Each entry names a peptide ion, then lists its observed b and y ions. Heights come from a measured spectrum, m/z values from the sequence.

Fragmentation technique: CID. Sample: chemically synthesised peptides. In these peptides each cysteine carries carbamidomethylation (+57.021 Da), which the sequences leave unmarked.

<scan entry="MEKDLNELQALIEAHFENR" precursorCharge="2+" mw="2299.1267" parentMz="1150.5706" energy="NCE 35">
<mz>389.185 418.204 504.212 551.266 565.273 600.312 617.296 643.326 664.341 702.332 720.883 731.339 764.390 773.369 785.405 842.426 860.382 868.438 898.968 902.411 956.482 973.466 1006.493 1015.496 1020.529 1063.515 1101.525 1128.580 1172.562 1199.617 1285.646 1327.675 1398.730 1440.759 1527.772 1569.802 1598.809 1683.845 1735.868 1796.929 1882.937 1911.956</mz>
<intensity>1 5 9 1 24 4 8 1 1 49 1 7 1 70 2 9 11 2 9 100 24 17 2 81 52 1 15 43 11 77 24 58 29 44 19 18 13 20 15 11 5 5</intensity>
<assignment>"b3" "y3" "b4" "b9++" "y4" "y10++" "b5" "b11++" "y11++" "y5" "y12++" "b6" "b13++" "y6" "y13++" "y14++" "b7" "b15++" "y15++" "y7" "y16++" "b8" "b17++" "y8" "y17++" "b18++" "b9" "y9" "b10" "y10" "b11" "y11" "b12" "y12" "b13" "y13" "b14" "y14" "b15" "y15" "b16" "y16"</assignment>
</scan>

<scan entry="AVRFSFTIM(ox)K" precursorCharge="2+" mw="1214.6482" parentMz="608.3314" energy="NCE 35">
<mz>281.161 294.148 327.214 328.178 354.695 371.694 405.219 407.232 445.228 474.282 508.280 523.279 535.279 561.314 655.348 708.383 742.380 809.430 889.449 922.515 1045.550 1069.550</mz>
<intensity>1 36 8 2 1 1 2 13 3 8 13 9 13 11 8 21 3 34 17 100 1 40</intensity>
<assignment>"b5++" "y2" "b3" "y5++" "b6++" "y6++" "b7++" "y3" "y7++" "b4" "y4" "y8++" "b9++" "b5" "y5" "b6" "y6" "b7" "y7" "b8" "y8" "b9"</assignment>
</scan>

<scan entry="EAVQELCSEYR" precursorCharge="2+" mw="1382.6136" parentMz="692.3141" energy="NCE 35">
<mz>201.087 300.155 338.182 357.647 414.189 428.214 467.225 478.711 542.740 554.257 557.257 592.274 670.341 714.288 827.372 830.371 917.403 956.414 1046.446 1084.473 1183.541 1209.509 1254.578</mz>
<intensity>2 5 26 5 1 5 12 1 33 53 11 24 16 100 72 11 3 63 8 36 4 4 1</intensity>
<assignment>"b2" "b3" "y2" "y5++" "y6++" "b4" "y3" "y7++" "y8++" "y4" "b5" "y9++" "b6" "y5" "y6" "b7" "b8" "y7" "b9" "y8" "y9" "b10" "y10"</assignment>
</scan>

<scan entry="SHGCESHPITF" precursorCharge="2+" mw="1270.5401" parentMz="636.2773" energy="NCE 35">
<mz>225.098 267.134 282.120 286.100 329.616 351.184 380.218 398.146 442.150 446.672 477.271 503.214 524.232 553.738 571.193 592.761 614.330 658.225 701.362 795.284 830.404 892.337 990.435 1005.421 1047.456 1106.468 1184.515</mz>
<intensity>29 18 3 1 1 1 1 12 3 14 56 100 1 84 19 14 8 6 12 88 5 2 8 31 81 1 1</intensity>
<assignment>"b2" "y2" "b3" "b5++" "b6++" "y6++" "y3" "b7++" "b4" "b8++" "y4" "b9++" "y9++" "b10++" "b5" "y10++" "y5" "b6" "y6" "b7" "y7" "b8" "y8" "b9" "y9" "b10" "y10"</assignment>
</scan>

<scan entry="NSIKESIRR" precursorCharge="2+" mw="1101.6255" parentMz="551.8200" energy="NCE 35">
<mz>175.119 202.082 222.134 266.172 315.166 330.172 331.220 394.741 443.261 444.304 451.283 464.764 494.799 531.336 572.304 659.336 660.379 772.420 788.474 901.558 928.521 988.590</mz>
<intensity>66 13 1 6 32 5 7 34 11 14 47 23 47 86 36 13 28 22 18 9 100 2</intensity>
<assignment>"y1" "b2" "b4++" "y4++" "b3" "b6++" "y2" "y6++" "b4" "y3" "y7++" "b8++" "y8++" "y4" "b5" "b6" "y5" "b7" "y6" "y7" "b8" "y8"</assignment>
</scan>

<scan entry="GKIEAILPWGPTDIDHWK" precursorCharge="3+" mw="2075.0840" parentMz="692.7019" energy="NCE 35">
<mz>250.147 293.143 299.208 306.689 333.192 349.685 363.231 407.198 411.758 428.250 470.251 499.287 504.797 506.248 533.308 534.759 581.835 585.278 612.372 627.799 632.358 676.325 698.362 725.456 732.867 746.414 789.409 803.927 813.389 822.508 824.928 872.457 889.449 914.437 945.991 965.497 1008.588 1010.039 1011.489 1065.609 1068.511 1254.590 1263.710 1351.643 1378.737 1464.727 1606.848</mz>
<intensity>1 1 5 1 6 2 1 1 3 6 11 5 2 32 9 43 2 9 32 9 3 100 5 44 72 2 17 4 9 5 13 13 43 4 77 9 14 10 23 17 18 4 1 11 1 1 1</intensity>
<assignment>"b5++" "y4++" "b3" "b6++" "y2" "y5++" "b7++" "y6++" "b8++" "b4" "y3" "b5" "b9++" "y8++" "b10++" "y9++" "b11++" "y4" "b6" "y10++" "b12++" "y11++" "y5" "b7" "y12++" "b14++" "y13++" "b15++" "y6" "b8" "y14++" "b16++" "y15++" "y7" "y16++" "b17++" "b9" "y17++" "y8" "b10" "y9" "y10" "b12" "y11" "b13" "y12" "b15"</assignment>
</scan>